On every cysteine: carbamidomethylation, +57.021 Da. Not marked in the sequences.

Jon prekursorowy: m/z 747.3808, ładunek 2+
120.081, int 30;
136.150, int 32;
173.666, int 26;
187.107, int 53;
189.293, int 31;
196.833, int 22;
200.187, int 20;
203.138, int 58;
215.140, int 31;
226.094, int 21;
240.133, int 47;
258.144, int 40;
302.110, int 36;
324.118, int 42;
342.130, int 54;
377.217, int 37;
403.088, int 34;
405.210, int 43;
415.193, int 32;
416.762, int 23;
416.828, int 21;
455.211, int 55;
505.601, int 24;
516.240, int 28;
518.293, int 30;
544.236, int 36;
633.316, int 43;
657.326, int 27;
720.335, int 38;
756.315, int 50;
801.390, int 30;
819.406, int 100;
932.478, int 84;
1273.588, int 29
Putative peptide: VSAFIDWIEETIA, probability 99%
Mods: none | Molecular formula: C70H104N14O22 | Mass error: +1.4 ppm | Intensity explained: 58% | Backbone bonds with an ion: 8 of 12 | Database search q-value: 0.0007
Peak annotations: y2 at 203.14, b2 at 187.11, b3 at 258.14, b4 at 405.21, b5 at 518.29, b6 at 633.32, b7 at 819.41, b8 at 932.48, b3-H2O at 240.13, b7-H2O at 801.39, b11-H2O at 1273.59, a4 at 377.22, internal TI at 215.14, internal DW at 302.11, internal IDW at 415.19, internal DWIE at 544.24, F immonium at 120.08

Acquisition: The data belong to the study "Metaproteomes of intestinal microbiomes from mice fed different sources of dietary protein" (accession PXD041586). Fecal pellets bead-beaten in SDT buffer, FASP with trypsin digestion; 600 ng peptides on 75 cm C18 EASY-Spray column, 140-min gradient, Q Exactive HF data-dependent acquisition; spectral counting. Sample conditions: strain: C57BL/6J; material: feces; treatment: 20% casein protein diet. Digested with trypsin. Tandem mass spectra were obtained on Q Exactive HF by means of HCD fragmentation.